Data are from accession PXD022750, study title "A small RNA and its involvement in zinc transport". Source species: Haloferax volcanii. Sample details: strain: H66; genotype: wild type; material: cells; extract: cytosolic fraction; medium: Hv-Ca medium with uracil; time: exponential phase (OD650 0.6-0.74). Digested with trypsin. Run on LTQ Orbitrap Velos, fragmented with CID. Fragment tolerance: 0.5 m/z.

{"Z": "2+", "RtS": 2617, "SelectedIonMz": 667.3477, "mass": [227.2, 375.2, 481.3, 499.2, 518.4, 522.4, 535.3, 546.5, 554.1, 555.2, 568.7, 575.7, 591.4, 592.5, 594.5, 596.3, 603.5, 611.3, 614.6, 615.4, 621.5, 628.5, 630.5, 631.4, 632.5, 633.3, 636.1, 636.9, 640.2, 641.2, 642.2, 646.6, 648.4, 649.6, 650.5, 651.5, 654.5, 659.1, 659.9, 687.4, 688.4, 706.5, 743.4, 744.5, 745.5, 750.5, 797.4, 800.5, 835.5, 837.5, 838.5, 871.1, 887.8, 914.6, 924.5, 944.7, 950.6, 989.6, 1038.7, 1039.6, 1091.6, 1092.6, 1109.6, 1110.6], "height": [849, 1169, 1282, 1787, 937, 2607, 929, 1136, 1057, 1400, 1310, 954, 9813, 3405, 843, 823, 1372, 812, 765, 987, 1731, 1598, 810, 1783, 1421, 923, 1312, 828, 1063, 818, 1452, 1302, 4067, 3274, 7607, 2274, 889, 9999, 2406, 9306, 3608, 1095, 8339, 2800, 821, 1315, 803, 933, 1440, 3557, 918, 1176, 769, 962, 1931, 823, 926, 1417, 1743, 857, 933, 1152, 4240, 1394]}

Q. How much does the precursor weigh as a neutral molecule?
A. By the relation M = (m/z − 1.00728) × 2, M is 1332.681 Da.

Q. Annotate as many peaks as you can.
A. 481.3 -> b4-H2O, 499.2 -> b4, 554.1 -> y9²⁺, 591.4 -> y5, 592.5 -> y5 M+1, 611.3 -> b5-NH3 or y10²⁺, 628.5 -> b5, 706.5 -> y6, 743.4 -> b6, 744.5 -> b6 M+1, 835.5 -> y7, 950.6 -> y8, 989.6 -> b8

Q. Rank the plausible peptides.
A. LNRDEDFVIGR
P(correct): 99%

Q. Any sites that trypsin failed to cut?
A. The peptide has 1, after R3.

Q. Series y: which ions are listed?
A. y5, y6, y7, y8 and y9.

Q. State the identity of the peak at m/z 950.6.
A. The identity of the m/z 950.6 peak is y8: the last 8 residues (DEDFVIGR), charge 1+.

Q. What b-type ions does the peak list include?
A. b4, b5, b6 and b8.